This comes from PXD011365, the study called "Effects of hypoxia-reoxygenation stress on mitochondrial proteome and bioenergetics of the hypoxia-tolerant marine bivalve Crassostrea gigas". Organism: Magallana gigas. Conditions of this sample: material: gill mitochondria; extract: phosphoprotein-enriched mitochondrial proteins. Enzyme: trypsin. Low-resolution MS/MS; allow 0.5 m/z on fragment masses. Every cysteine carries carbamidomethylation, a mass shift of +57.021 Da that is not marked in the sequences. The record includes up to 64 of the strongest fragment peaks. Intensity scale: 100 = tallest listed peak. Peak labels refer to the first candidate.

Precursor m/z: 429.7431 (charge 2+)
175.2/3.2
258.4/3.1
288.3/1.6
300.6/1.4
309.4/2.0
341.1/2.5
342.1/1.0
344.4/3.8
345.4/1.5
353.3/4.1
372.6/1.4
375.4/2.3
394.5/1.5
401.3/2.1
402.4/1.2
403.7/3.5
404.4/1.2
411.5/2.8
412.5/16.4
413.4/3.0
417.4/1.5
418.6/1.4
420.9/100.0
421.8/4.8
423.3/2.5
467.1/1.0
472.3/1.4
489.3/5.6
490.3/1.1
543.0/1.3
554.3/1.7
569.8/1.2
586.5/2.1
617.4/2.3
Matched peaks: 175.2 (y1), 353.3 (b3-NH3), 375.4 (y3), 420.9 (precursor-H2O 2+), 489.3 (y4), 490.3 (y4 isotope), 617.4 (y5)
Sequence: QLQNSLR
Probability correct: 0.98
Other contenders: -
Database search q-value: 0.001 | Stretches of unproven order: Q1-L2, S5-L6